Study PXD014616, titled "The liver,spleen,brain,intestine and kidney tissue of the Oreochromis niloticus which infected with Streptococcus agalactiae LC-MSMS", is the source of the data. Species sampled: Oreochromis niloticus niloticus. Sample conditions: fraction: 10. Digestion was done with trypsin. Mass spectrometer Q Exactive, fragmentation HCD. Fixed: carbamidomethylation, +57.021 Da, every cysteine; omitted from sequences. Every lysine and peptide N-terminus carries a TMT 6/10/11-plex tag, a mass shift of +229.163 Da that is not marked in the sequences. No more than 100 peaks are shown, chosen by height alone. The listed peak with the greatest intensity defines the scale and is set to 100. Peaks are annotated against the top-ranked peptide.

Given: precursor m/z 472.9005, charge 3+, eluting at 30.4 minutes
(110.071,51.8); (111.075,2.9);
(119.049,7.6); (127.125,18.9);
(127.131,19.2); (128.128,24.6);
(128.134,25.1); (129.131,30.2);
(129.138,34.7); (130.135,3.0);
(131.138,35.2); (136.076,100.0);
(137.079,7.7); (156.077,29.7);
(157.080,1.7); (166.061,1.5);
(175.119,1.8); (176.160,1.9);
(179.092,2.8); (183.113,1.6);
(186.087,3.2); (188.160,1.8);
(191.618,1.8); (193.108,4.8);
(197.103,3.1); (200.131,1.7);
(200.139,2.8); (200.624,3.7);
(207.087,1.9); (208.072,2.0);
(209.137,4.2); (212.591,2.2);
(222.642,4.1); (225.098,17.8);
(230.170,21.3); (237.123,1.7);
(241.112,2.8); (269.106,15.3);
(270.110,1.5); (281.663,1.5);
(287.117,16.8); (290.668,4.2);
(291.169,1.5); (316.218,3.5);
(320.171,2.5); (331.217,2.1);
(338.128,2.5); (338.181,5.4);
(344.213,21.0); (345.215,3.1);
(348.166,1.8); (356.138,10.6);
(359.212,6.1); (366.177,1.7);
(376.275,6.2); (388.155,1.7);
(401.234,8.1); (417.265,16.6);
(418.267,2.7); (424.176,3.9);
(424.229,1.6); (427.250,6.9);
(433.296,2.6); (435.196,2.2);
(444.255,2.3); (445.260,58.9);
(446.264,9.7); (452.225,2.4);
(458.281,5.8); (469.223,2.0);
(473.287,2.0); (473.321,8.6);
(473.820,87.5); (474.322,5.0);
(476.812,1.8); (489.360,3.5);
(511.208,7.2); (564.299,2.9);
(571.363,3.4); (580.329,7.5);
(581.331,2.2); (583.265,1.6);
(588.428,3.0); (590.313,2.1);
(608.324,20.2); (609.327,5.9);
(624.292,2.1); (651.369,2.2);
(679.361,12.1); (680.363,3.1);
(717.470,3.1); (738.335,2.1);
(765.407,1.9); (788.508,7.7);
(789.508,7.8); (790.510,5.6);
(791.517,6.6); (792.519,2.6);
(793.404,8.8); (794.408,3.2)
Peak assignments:
mz,ion
156.077,y1 +H
287.117,y2 +M
424.176,y3 +H
212.591,y3++
511.208,y4 +S
624.292,y5 +L
738.335,y6 +N
344.213,b1 +N
445.260,b2 +T
608.324,b3 +Y
679.361,b4 +A
793.404,b5 +N
269.106,y2-H2O
427.250,b2-H2O
590.313,b3-H2O
316.218,a1
417.265,a2
580.329,a3
651.369,a4
765.407,a5
186.087,internal AN
197.103,internal SH-CO
207.087,internal SH-H2O
225.098,internal SH
320.171,internal LSH-H2O
338.128,internal SHM-H2O
338.181,internal LSH
356.138,internal SHM
452.225,internal NLSH
469.223,internal LSHM
110.071,imm. H
136.076,imm. Y
230.170,whole tag
127.125,tag reporter
127.131,tag reporter
128.128,tag reporter
128.134,tag reporter
129.131,tag reporter
129.138,tag reporter
130.135,tag reporter
131.138,tag reporter
111.075,imm. H isotope
137.079,imm. Y isotope
157.080,y1 isotope
270.110,y2-H2O isotope
345.215,b1 isotope
418.267,a2 isotope
446.264,b2 isotope
581.331,a3 isotope
609.327,b3 isotope
680.363,b4 isotope
794.408,b5 isotope
Best candidate: NTYANLSHMH (0.99)
PTMs: only the fixed ones
Formula: C58[13C]4H94N17[15N]O18S
Calculated monoisotopic mass: 1415.6819 Da
Protein match: Hemoglobin subunit epsilon 1 (HBE1, A0A669DNM1)
Species: Oreochromis niloticus
Measured neutral mass: 1415.680 Da
Termini: one end was not made by the enzyme
Residues whose order the peaks leave open: none